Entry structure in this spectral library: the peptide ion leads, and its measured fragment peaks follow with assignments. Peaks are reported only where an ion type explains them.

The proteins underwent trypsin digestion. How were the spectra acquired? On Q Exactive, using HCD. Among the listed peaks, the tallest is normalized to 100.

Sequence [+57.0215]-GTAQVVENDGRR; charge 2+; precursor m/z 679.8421
101.071[11] imm Q, 112.087[9] imm R-NH3, 175.119[58] y1, 198.087[11] b2-H2O, 216.097[23] b2
269.124[22] b3-H2O, 388.241[57] y3, 415.193[26] b4, 514.263[32] b5, 572.294[12] y10++
600.288[10] y5-NH3, 617.308[9] y5, 622.816[10] y11++, 670.837[63] parent-H2O++, 671.331[100] parent-NH3++
729.325[17] y6-NH3, 742.370[9] b7, 827.406[9] y7-H2O, 828.388[26] y7-NH3, 927.463[14] y8-NH3
971.443[11] b9, 1055.521[12] y9-NH3, 1126.558[11] y10-NH3, 1184.566[13] b11
Probability correct: 0.85